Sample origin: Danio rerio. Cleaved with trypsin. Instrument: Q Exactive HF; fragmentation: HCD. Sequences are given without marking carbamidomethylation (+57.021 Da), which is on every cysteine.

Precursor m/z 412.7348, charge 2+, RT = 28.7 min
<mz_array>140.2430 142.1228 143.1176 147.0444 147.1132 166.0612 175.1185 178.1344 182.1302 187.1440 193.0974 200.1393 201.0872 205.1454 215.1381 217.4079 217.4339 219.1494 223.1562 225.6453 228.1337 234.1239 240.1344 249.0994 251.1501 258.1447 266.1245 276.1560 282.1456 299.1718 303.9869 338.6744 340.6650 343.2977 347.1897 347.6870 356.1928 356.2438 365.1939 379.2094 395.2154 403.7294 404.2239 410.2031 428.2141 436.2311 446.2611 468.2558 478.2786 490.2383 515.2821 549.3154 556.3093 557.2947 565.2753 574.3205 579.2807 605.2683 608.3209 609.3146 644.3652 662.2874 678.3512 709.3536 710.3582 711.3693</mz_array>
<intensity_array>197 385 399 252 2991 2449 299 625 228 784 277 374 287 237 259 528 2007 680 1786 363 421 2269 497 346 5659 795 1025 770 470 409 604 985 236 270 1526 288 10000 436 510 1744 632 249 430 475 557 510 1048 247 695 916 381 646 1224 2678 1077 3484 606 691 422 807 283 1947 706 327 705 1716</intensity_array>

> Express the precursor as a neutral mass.
The calculation (m/z − 1.00728) × 2 returns 823.455 Da.

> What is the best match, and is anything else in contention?
LHQVAEK 99%

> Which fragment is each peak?
356.1928 → y6++
251.1501 → b2+
574.3205 → y5+
147.1132 → y1+
557.2947 → y5-NH3+
223.1562 → a2+
379.2094 → b3+
347.1897 → y3+
556.3093 → y5-H2O+
446.2611 → y4+
266.1245 → internal HQ
258.1447 → y2-H2O+
276.1560 → y2+
678.3512 → b6+
478.2786 → b4+
549.3154 → b5+
428.2141 → internal QVAE
365.1939 → internal HQV
436.2311 → internal HQVA
404.2239 → precursor-NH3++
228.1337 → internal QV
299.1718 → internal QVA
200.1393 → internal QV-CO
201.0872 → internal AE
403.7294 → precursor-H2O++

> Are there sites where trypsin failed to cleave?
The peptide contains none.

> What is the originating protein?
Guanine nucleotide-binding protein subunit beta-5a (gnb5a, A1L271), residues 40 to 46; number of other genes with the same peptide: 1.